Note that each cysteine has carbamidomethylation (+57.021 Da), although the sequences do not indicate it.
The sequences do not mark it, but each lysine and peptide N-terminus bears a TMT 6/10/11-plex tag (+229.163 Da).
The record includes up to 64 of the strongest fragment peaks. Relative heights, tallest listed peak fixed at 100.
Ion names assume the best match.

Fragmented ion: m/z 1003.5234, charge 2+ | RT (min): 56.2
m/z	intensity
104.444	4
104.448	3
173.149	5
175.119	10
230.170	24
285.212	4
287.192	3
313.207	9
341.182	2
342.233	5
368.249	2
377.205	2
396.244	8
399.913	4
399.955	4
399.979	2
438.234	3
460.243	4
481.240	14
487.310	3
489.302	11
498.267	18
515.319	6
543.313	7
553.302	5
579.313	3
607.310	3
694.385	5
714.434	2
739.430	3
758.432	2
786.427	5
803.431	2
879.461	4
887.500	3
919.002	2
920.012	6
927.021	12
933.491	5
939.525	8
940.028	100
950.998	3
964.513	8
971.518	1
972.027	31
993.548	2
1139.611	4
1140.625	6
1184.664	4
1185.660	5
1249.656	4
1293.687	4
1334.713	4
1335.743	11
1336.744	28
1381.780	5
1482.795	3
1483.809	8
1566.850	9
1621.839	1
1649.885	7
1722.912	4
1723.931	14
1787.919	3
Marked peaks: 175.119 = y1 +R | 498.267 = y4 +PPE | 694.385 = y6 +PV | 879.461 = y8 +GQ | 1139.611 = y10 +FL | 1335.743 = y12 +PV | 1482.795 = y13 +F | 377.205 = b1 +M(ox) | 481.240 = y4-NH3 | 579.313 = y5-H2O | 460.243 = b2-CH4SO | 607.310 = b3-CH4SO | 803.431 = b5-CH4SO | 971.518 = parent-CH4SO++ | 230.170 = cleaved tag
Sequence: M(ox)M(ox)FPVFLGQPVPPER (probable)
PTMs: oxidation on M1 and oxidation on M2
Formula: C90[13C]4H145N20[15N]O23S2
Calculated mass: 2005.0368 Da
Precursor error: -2.3 ppm
Explained intensity: 22%
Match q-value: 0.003
Measured neutral mass: 2005.032 Da

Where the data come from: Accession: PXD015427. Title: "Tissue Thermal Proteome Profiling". The biological material was derived from Rattus norvegicus. The protease here was trypsin. The measurements used Q Exactive as the mass spectrometer and HCD for fragmentation.